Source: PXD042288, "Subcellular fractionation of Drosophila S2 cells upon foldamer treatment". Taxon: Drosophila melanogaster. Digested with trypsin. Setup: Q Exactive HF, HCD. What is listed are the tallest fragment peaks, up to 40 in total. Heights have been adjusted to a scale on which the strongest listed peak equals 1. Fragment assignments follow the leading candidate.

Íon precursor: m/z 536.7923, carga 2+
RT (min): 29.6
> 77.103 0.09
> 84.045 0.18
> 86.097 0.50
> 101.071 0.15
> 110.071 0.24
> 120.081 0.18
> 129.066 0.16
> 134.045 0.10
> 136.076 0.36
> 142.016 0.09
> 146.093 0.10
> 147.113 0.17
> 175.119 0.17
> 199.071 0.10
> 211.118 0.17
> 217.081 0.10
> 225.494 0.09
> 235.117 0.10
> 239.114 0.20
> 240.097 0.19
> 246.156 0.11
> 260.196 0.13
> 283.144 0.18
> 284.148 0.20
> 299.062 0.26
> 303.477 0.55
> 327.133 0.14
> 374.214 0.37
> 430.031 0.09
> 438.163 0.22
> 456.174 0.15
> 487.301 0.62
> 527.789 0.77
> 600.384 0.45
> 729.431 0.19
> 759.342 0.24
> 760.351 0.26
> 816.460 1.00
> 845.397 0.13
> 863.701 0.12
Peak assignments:
175.119 → y1
246.156 → y2
374.214 → y3
487.301 → y4
600.384 → y5
729.431 → y6
816.460 → y7
239.114 → b2-H2O
240.097 → b2-NH3
327.133 → b3-NH3
456.174 → b4-NH3
101.071 → a1
527.789 → precursor-H2O++
199.071 → internal-SE-H2O
217.081 → internal-SE
84.045 → Imm-E-H2O
86.097 → Imm-L/I
Hits:
  QQSELIQAR (confident)
PTMs: none | Molecular formula: C44H77N15O16 | Precursor mass error: +2.6 ppm | Intensity explained: 56% | Backbone bonds with an ion: 7 of 8 | Protein: LD23155p (Rbpn-5, Q9W2M0) | Location: 407-415 | Precursor neutral mass: 1071.570 Da